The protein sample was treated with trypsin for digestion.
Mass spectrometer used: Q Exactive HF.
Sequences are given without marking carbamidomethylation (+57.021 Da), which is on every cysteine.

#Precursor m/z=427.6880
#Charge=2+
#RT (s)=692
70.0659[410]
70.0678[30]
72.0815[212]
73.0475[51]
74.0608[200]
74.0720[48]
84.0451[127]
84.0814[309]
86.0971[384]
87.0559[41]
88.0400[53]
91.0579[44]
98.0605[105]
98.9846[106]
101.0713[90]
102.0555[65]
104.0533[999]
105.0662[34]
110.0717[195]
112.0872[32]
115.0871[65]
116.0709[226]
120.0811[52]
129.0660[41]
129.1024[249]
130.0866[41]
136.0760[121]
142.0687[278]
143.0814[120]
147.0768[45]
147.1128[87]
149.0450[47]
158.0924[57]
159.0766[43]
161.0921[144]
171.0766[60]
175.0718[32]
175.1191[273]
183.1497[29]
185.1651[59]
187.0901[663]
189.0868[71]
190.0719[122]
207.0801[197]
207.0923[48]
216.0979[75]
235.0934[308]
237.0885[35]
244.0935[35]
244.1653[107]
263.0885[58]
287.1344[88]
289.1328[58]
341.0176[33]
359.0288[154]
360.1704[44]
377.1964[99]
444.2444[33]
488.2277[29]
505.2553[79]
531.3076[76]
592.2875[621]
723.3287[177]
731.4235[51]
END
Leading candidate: MMSQAMR
Probability correct: 99%
Modifications: none; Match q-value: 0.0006; Residues whose order the peaks leave open: A5-M6
Peak identities: immonium Q-NH3 at 84.0451; immonium Q at 101.0713; immonium M at 104.0533; immonium R-NH3 at 112.0872; y1-NH3 at 158.0924; y1 at 175.1191; a2 at 235.0934; b2 at 263.0885; internal SQA at 287.1344; y2-NH3 at 289.1328; y3-NH3 at 360.1704; y3 at 377.1964; y4-NH3 at 488.2277; y4 at 505.2553; y5 at 592.2875; y6 at 723.3287